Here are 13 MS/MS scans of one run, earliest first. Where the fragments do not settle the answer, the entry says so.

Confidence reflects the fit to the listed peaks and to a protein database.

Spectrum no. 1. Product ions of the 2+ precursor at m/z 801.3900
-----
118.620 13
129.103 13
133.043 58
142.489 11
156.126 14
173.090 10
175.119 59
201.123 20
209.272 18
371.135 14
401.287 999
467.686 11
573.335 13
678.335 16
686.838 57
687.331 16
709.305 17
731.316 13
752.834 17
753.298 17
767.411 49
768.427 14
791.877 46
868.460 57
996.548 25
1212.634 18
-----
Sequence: EVC(+57.02)SEKTGHAEVVR with an M+1 precursor
Confidence: almost certain
Other possibilities: none found
Explained intensity: 26%
Identified fragments: y1 175.119, y5 573.335, y7 767.411, y8 868.460, y9 996.548, y11 1212.634, y12(2+) 686.838, b3-H2O 371.135, a2 201.123, parent-H2O(2+) 791.877, imm. C(cam) 133.043

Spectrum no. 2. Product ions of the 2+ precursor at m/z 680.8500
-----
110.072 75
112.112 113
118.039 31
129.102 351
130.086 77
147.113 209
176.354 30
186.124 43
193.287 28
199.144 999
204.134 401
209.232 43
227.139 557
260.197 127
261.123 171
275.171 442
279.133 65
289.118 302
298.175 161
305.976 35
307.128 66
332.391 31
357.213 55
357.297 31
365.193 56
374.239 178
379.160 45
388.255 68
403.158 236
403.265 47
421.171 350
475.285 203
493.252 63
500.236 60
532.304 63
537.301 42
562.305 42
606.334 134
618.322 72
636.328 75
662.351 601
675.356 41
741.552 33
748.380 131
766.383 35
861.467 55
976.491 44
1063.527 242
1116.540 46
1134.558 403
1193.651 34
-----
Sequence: (+26.02)-SLASDITDEQKK
Confidence: about even
Other possibilities: none found
Identified fragments: y1 147.113, y3 403.265, y4 532.304, y6 748.380, y7 861.467, y8 976.491, y9 1063.527, y10 1134.558, b2 227.139, b3 298.175, b5 500.236, y1-H2O 129.102, y1-NH3 130.086, y10-H2O 1116.540, a2 199.144

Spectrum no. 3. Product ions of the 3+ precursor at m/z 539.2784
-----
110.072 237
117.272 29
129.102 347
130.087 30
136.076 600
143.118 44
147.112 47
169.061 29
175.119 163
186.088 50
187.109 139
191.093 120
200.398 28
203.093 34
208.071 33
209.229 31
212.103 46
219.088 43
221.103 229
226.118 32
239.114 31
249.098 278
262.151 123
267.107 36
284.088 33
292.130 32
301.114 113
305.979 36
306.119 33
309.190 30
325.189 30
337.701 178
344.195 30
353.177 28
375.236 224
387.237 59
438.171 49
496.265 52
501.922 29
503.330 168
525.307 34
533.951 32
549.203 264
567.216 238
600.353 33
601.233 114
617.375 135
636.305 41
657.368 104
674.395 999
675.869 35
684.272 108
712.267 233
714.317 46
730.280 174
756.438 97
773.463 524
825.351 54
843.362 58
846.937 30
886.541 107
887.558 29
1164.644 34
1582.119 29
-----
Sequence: (+42.01)-SHGQDYLVGNKLSR
Confidence: highly likely
Other possibilities: none found
Error: +1.2 ppm
Explained intensity: 74%
Identified fragments: y1 175.119, y2 262.151, y3 375.236, y4 503.330, y5 617.375, y5(2+) 309.190, y6 674.395, y6(2+) 337.701, y7 773.463, y7(2+) 387.237, y8 886.541, y9(2+) 525.307, y10 1164.644, y13(3+) 496.265, b2 267.107, b5 567.216, b6 730.280, b7 843.362, y5-NH3 600.353, y6-NH3 657.368, y7-NH3 756.438, b2-H2O 249.098, b3-H2O 306.119, b5-H2O 549.203, b6-H2O 712.267, b7-H2O 825.351, a2 239.114, internal GQ 186.088, internal GQD 301.114, internal HGQD 438.171, imm. H 110.072, imm. Y 136.076

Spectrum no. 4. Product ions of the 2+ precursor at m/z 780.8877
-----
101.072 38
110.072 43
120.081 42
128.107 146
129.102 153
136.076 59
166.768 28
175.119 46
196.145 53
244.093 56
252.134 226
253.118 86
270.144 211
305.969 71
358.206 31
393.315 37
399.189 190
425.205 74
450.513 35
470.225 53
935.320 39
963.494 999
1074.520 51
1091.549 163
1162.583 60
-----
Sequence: (+42.01)-LNEAQPSTIATSMR
Confidence: less likely
Other possibilities: none found
Identified fragments: y1 175.119, y9 963.494, y10 1091.549, y11 1162.583, b2 270.144, b3 399.189, b4 470.225, y8-NH3(2+) 425.205, y10-NH3 1074.520, b2-H2O 252.134, b2-NH3 253.118, a1 128.107, internal NE 244.093, imm. Q 101.072

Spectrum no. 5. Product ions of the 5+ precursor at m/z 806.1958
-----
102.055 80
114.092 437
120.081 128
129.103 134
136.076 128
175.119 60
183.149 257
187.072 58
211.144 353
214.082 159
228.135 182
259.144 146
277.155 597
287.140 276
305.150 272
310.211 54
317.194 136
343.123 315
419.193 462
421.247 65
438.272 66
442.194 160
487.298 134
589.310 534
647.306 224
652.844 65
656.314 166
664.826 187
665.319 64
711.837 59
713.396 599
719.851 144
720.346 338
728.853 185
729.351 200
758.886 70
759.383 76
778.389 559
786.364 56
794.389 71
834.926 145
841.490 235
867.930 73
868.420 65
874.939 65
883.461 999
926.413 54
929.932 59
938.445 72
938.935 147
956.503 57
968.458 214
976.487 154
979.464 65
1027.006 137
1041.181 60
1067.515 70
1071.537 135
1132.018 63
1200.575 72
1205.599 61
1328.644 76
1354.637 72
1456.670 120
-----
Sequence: (+42.01)-VYNLDFNPPHVHGIDDVTGEPLVQQEDDKPEAVAAR
Confidence: highly likely
Other possibilities: none found
Error: +0.8 ppm
Explained intensity: 79%
Identified fragments: y1 175.119, y3 317.194, y5 487.298, y7 713.396, y8 841.490, y8(2+) 421.247, y9 956.503, y10 1071.537, y11 1200.575, y12 1328.644, y12(2+) 664.826, y13(2+) 728.853, y14(2+) 778.389, y15(2+) 834.926, y16(2+) 883.461, y16(3+) 589.310, y18(2+) 976.487, y19(2+) 1027.006, b2 305.150, b3 419.193, b5 647.306, b16(2+) 938.445, y12-NH3(2+) 656.314, y13-H2O(2+) 719.851, y13-NH3(2+) 720.346, y16-NH3(2+) 874.939, b2-H2O 287.140, b12-H2O(2+) 729.351, b16-NH3(2+) 929.932, b17-NH3(2+) 979.464, a1 114.092, a2 277.155, internal PL-CO 183.149, internal GE 187.072, internal PL 211.144, internal NL 228.135, internal PLV 310.211, internal PLVQ 438.272, imm. E 102.055, imm. F 120.081, imm. Y 136.076

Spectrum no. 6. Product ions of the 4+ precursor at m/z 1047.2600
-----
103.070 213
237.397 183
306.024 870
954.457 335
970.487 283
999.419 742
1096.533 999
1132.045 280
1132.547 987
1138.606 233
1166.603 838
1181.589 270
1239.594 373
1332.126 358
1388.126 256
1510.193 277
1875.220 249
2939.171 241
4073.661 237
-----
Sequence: GEQGLLRTDPVPEEGEDVAATISATETLSEEEQEELRR with an M+2 precursor
Confidence: about even
Other possibilities: none found
Identified fragments: y19(2+) 1096.533, y20(2+) 1132.045, y21(2+) 1181.589, y24(2+) 1332.126, b9 970.487, b11 1166.603, y25-NH3(2+) 1388.126, a11 1138.606, y20(2+) iso1 1132.547

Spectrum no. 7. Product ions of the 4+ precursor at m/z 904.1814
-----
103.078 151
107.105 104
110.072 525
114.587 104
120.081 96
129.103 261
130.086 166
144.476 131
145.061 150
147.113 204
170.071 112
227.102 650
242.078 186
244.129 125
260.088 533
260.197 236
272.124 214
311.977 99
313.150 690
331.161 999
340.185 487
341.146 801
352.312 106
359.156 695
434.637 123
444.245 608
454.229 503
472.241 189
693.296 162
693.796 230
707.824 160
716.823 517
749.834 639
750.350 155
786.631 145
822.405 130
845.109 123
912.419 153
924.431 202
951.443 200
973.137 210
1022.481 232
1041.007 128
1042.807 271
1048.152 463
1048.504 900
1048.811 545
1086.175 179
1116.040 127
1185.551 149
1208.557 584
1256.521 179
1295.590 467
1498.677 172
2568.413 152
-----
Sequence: SN(+0.98)GVLPELFQC(+57.02)HGTADELVLHSWAEETNSMLK
Confidence: highly likely
Other possibilities: none found
Error: +2.8 ppm
Explained intensity: 61%
Identified fragments: y1 147.113, y2 260.197, y7 822.405, y8 951.443, y9 1022.481, y10 1208.557, y11 1295.590, y12(2+) 716.823, y20(2+) 1116.040, y27(3+) 1048.152, b3 260.088, b4 359.156, b5 472.241, y1-H2O 129.103, y1-NH3 130.086, y12-H2O(2+) 707.824, b3-H2O 242.078, b4-H2O 341.146, b5-H2O 454.229, a4 331.161, a5 444.245, internal PE 227.102, internal N(+0.98)GV 272.124, internal LPE 340.185, imm. H 110.072, imm. F 120.081

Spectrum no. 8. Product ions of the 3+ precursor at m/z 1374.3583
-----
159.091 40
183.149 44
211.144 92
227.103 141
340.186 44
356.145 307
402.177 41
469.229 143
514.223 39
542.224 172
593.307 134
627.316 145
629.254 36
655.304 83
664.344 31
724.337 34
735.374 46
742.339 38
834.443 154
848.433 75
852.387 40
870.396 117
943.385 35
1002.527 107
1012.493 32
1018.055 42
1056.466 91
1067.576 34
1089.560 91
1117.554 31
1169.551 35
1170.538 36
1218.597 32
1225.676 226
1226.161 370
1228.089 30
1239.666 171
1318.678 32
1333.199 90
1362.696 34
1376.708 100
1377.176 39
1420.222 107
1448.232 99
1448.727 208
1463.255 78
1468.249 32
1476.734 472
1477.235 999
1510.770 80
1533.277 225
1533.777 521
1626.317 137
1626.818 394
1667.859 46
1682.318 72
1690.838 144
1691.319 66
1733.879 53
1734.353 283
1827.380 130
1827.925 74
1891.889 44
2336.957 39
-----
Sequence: LPEEWSQWLGGS(+27.99)SWPGYVRPLPPAAIESPAVAAPAYSR
Confidence: about even
Other possibilities: LPEEWSQWLGGSS(+27.99)WPGYVRPLPPAAIESPAVAAPAYSR (about even)
Localization is not certain.
Identified fragments (best match): y5 593.307, y6 664.344, y7 735.374, y8 834.443, y10 1002.527, y11 1089.560, y12 1218.597, y17 1667.859, y24(2+) 1225.676, y25(2+) 1318.678, y28(2+) 1448.232, y29(2+) 1476.734, y30(2+) 1533.277, y31(2+) 1626.317, y33(2+) 1733.879, b2 211.144, b3 340.186, b4 469.229, b5 655.304, b6 742.339, b7 870.396, b8 1056.466, b9 1169.551, y29-NH3(2+) 1468.249, b6-H2O 724.337, b7-H2O 852.387, a2 183.149, internal PEE 356.145, internal WSQ 402.177, internal PEEW 542.224, internal PEEWS 629.254, imm. W 159.091, y28(2+) iso1 1448.727, y29(2+) iso1 1477.235, y30(2+) iso1 1533.777, y31(2+) iso1 1626.818

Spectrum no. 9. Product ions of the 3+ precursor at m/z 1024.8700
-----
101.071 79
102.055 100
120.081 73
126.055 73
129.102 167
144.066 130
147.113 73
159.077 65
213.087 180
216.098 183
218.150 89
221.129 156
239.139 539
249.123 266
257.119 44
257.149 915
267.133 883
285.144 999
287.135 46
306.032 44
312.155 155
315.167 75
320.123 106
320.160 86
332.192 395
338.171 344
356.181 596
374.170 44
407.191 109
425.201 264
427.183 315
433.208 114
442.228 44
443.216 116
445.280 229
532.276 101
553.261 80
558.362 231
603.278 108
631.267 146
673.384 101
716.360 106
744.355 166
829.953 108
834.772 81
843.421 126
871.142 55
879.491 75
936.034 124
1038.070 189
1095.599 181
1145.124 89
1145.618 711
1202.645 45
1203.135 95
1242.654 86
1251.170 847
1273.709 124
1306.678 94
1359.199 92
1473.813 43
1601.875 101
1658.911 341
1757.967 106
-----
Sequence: unidentified

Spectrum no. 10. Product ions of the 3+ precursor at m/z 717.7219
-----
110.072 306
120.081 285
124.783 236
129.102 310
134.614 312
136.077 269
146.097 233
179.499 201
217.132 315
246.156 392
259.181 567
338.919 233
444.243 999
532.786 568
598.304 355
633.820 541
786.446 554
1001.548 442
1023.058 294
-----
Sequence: (+26.02)-LFNVDRHVGMAVAGLLADAR
Confidence: less likely
Other possibilities: none found
Identified fragments: y2 246.156, y8 786.446, b9(2+) 532.786, b10(2+) 598.304, b11(2+) 633.820, a2 259.181, imm. H 110.072, imm. F 120.081

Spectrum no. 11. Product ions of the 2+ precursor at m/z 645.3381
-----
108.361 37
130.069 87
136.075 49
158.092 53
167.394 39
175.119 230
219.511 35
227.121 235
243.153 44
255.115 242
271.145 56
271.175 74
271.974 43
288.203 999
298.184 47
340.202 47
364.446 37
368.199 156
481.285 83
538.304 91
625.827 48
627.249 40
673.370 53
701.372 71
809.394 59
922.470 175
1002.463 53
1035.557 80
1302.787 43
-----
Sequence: (+26.02)-PMILGYWDIR
Confidence: highly likely
Other possibilities: none found
Error: -1.7 ppm
Explained intensity: 83%
Identified fragments: y1 175.119, y2 288.203, y6 809.394, y7 922.470, y8 1035.557, b2 255.115, b3 368.199, b4 481.285, b5 538.304, b6 701.372, b8 1002.463, y1-NH3 158.092, y2-NH3 271.175, a2 227.121, a3 340.202, a6 673.370, imm. Y 136.075

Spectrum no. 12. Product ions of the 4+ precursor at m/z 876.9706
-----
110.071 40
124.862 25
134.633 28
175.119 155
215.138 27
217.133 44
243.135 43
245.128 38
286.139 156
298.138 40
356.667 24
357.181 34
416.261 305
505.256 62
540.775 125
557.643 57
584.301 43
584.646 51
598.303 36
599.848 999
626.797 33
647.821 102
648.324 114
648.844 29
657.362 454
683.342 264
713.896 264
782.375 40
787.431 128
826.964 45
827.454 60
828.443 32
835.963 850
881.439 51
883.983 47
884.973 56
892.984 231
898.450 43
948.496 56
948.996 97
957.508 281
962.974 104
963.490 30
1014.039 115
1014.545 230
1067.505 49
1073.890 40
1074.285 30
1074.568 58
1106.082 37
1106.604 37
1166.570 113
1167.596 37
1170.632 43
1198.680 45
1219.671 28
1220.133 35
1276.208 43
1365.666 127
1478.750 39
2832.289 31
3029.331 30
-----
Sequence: LGDPAEYAHLVQAIIENPFLN(+0.98)GEVIRLDGAIR
Confidence: almost certain
Other possibilities: none found
Error: +3.4 ppm
Explained intensity: 83%
Identified fragments: y1 175.119, y4 416.261, y11 1198.680, y11(2+) 599.848, y12(2+) 657.362, y13(2+) 713.896, y14(2+) 787.431, y15(2+) 835.963, y15(3+) 557.643, y16(2+) 892.984, y17(2+) 957.508, y18(2+) 1014.039, y22(2+) 1219.671, y23(2+) 1276.208, y29(3+) 1073.890, b3 286.139, b10 1067.505, b11 1166.570, b12(2+) 647.821, b13 1365.666, b13(2+) 683.342, b14 1478.750, y12-NH3(2+) 648.844, y15-H2O(2+) 826.964, y15-NH3(2+) 827.454, y16-H2O(2+) 883.983, y17-H2O(2+) 948.496, y17-NH3(2+) 948.996, internal IE-CO 215.138, internal PF-CO 217.133, internal IE 243.135, internal PF 245.128, internal PAE 298.138, imm. H 110.071, b12(2+) iso1 648.324, y18(2+) iso1 1014.545

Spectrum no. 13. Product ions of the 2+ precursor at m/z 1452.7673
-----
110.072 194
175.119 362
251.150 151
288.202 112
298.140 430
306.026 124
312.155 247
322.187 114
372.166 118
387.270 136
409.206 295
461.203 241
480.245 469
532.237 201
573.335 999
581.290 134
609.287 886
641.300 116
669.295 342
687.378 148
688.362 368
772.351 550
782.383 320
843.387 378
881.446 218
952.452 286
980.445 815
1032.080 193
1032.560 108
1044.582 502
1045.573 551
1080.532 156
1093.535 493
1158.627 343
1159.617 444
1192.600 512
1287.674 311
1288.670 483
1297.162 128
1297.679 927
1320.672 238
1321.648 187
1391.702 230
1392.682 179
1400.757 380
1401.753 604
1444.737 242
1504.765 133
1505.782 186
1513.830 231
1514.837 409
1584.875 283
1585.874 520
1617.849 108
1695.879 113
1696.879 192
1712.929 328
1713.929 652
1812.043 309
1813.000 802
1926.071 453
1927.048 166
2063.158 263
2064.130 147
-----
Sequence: (+26.02)-LGDPAEYAHLVQAIIENPFLNGEVIR
Confidence: highly likely
Other possibilities: none found
Error: +0.7 ppm
Explained intensity: 66%
Identified fragments: y1 175.119, y2 288.202, y3 387.270, y5 573.335, y6 687.378, y9 1044.582, y10 1158.627, y11 1287.674, y12 1400.757, y13 1513.830, y14 1584.875, y15 1712.929, b3 312.155, b4 409.206, b5 480.245, b6 609.287, b7 772.351, b8 843.387, b9 980.445, b10 1093.535, b11 1192.600, b13 1391.702, b14 1504.765, b15 1617.849, y23-NH3(2+) 1288.670, a6 581.290, a9 952.452, internal HL 251.150, internal PAE 298.140, internal AHL 322.187, internal YAH 372.166, internal PAEY 461.203, internal PAEYA 532.237, internal PAEYAH 669.295, imm. H 110.072, y12 iso1 1401.753, y13 iso1 1514.837, y14 iso1 1585.874, y15 iso1 1713.929

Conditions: Organism(s): Homo sapiens. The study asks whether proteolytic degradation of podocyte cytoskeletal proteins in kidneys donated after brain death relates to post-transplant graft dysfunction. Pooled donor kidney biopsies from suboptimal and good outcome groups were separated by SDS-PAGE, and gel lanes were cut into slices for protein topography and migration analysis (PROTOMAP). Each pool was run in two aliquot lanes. Recorded for this sample: run type: fraction series; material: kidney cortex biopsy, pooled; fraction: gel slice 19. The protein sample was treated with trypsin for digestion. Data were collected on Q Exactive HF.